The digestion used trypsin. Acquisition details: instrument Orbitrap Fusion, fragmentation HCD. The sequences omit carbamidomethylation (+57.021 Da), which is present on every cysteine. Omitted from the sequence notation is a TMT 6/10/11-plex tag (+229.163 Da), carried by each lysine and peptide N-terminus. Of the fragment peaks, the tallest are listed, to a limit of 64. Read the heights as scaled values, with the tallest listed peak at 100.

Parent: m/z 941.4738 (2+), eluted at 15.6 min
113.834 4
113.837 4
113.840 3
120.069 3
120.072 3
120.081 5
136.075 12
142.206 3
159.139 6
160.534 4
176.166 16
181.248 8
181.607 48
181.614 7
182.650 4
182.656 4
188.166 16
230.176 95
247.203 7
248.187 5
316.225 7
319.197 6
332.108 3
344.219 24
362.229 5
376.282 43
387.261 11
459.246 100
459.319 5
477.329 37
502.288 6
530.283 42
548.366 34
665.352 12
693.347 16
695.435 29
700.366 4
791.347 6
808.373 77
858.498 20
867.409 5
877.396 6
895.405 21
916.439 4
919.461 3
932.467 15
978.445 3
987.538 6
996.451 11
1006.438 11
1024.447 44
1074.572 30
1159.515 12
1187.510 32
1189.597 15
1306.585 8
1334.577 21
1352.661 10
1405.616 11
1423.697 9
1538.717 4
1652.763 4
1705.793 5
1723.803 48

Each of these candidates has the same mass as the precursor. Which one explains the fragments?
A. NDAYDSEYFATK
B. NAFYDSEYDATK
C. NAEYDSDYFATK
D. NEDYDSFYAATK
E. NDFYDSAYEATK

The answer is A. The counts of b and y ions that match are 21 for A, 7 for B, 11 for C, 7 for D and 9 for E.

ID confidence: confident
Ion assignments:
120.081	imm(F)
136.075	imm(Y)
316.225	a1+
332.108	int DSE
344.219	b1+
376.282	y1+
459.246	b2+
459.319	y2-H2O+
477.329	y2+
502.288	a3+
530.283	b3+
548.366	y3+
665.352	a4+
693.347	b4+
695.435	y4+
791.347	b5-NH3+
808.373	b5+
858.498	y5+
867.409	a6+
877.396	b6-H2O+
895.405	b6+
932.467	parent-H2O++
987.538	y6+
996.451	a7+
1006.438	b7-H2O+
1024.447	b7+
1074.572	y7+
1159.515	a8+
1187.510	b8+
1189.597	y8+
1306.585	a9+
1334.577	b9+
1352.661	y9+
1405.616	b10+
1423.697	y10+
1538.717	y11+